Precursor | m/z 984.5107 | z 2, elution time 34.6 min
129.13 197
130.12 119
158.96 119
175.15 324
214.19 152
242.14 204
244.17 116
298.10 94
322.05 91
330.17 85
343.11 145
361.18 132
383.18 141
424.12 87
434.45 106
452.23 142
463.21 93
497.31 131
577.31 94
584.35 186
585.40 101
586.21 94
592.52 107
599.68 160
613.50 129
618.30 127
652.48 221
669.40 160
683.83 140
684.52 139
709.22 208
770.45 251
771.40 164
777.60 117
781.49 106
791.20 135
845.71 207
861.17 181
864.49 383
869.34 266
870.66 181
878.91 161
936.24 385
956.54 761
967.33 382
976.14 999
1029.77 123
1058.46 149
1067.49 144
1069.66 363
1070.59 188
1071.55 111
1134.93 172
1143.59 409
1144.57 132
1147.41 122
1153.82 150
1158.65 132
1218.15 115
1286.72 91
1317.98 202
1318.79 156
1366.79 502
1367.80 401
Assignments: [(175.15, "y1+"), (669.40, "y6+"), (770.45, "y7+"), (956.54, "y9+"), (1069.66, "y10+"), (1366.79, "y13+"), (683.83, "y13++"), (242.14, "b2+"), (343.11, "b3+"), (383.18, "b4-NH3+"), (584.35, "b6-H2O+"), (214.19, "a2+"), (1070.59, "y10+ M+1"), (1367.80, "y13+ M+1")]
Leading candidate: QLTGSDPTVISVTGSHVNR [very strong, 99%]
Modified residues: none
Formula: C82H138N26O30
Matched intensity: 31%
Taxon: Mus musculus
Measured neutral mass: 1967.007 Da

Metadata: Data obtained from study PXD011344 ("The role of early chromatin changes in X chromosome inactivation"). The sample analysed here came from Mus musculus. Sample conditions: strain: TX1072 female embryonic stem cell line or derived clone; material: embryonic stem cell nuclear extract; extract: anti-FLAG immunoprecipitation, on-bead digest. Proteolysis was carried out with trypsin. Instrument: Orbitrap Fusion (fragmentation by HCD). Fragment m/z values are accurate only to about 0.5.